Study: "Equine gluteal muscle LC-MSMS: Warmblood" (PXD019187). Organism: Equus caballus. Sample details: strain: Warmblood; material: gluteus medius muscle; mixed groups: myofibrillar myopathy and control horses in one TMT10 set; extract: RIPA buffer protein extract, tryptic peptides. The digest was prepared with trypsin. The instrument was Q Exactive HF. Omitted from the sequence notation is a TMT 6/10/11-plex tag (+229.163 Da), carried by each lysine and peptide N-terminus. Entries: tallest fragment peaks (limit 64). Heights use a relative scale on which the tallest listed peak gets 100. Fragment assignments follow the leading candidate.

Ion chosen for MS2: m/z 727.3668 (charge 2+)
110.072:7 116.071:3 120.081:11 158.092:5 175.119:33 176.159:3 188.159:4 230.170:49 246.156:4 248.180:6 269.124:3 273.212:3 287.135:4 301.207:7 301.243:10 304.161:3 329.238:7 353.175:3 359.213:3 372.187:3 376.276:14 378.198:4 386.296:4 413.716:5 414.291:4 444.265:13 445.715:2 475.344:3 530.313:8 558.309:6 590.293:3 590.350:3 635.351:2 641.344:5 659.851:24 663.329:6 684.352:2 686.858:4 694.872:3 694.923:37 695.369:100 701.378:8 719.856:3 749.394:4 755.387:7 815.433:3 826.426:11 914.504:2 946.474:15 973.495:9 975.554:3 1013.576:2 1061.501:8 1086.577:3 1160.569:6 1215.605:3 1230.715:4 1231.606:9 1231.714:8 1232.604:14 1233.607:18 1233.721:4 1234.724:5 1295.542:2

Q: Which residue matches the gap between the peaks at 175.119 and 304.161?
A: Gap 129.042: glutamate (E), residue mass 129.043.

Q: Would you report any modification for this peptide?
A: Yes, as follows: oxidation on M4.

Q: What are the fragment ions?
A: 175.119 is y1+ | 304.161 is y2+ | 635.351 is y5+ | 749.394 is y6+ | 329.238 is b1+ | 444.265 is b2+ | 558.309 is b3+ | 158.092 is y1-NH3+ | 287.135 is y2-NH3+ | 946.474 is y8-CH4SO+ | 1061.501 is y9-CH4SO+ | 641.344 is b4-CH4SO+ | 755.387 is b5-CH4SO+ | 826.426 is b6-CH4SO+ | 973.495 is b7-CH4SO+ | 1086.577 is b8-CH4SO+ | 301.243 is a1+ | 530.313 is a3+ | 695.369 is precursor-CH4SO++ | 120.081 is imm. F | 230.170 is tag ion

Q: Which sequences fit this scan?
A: VDNM(ox)NAFIER
Confidence: confident

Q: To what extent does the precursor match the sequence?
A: Theory gives m/z 727.3690; the error is then -3.0 ppm.

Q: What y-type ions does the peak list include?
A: y1, y2, y5 and y6.

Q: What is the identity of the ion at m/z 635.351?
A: At m/z 635.351 the ion is y5+, which denotes the last 5 residues (AFIER), charge 1+.